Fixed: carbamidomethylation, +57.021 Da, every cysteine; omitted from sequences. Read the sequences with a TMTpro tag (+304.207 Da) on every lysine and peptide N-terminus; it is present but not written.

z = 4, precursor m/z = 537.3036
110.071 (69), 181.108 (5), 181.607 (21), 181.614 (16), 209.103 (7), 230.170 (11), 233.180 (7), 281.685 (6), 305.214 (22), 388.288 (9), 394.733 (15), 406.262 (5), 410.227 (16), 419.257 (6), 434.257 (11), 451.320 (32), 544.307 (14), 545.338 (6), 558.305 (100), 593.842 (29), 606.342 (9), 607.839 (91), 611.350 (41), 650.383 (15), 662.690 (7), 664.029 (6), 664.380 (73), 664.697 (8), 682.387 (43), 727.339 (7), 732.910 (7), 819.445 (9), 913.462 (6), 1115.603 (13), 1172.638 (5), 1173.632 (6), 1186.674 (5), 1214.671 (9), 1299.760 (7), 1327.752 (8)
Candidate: TRPEPTEVLHACK
Probability: 0.99
PTMs: only the fixed ones
Elemental formula: C81[13C]14H158N22[15N]4O27S
Error: -0.4 ppm
Intensity explained: 77%
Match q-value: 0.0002
Protein match: Nesprin-2 (SYNE2, Q8WXH0)
Residues: 4230-4242
Ion assignments: b7^2+ at 558.305 | b8^2+ at 607.839 | b9^2+ at 664.380 | immonium H at 110.071 | y3 at 682.387 | y2 at 611.350 | y1 at 451.320 | cleaved tag at 305.214 | y4^2+ at 410.227 | b4^2+ at 394.733 | b7 at 1115.603 | b5-18^2+ at 434.257 | b8 at 1214.671 | y4 at 819.445 | b9 at 1327.752 | b10^2+ at 732.910 | internal HA at 209.103 | a9 at 1299.760 | b2^2+ at 281.685 | b2-17 at 545.338 | b1 at 406.262 | a8 at 1186.674 | internal HA-28 at 181.108

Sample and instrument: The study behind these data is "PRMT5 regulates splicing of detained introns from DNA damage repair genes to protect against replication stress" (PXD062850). The sample derives from Homo sapiens. Sample conditions: material: Merkel cell carcinoma cells. Proteolysis: trypsin. The mass spectrometer used was Orbitrap Eclipse, with HCD as the fragmentation method.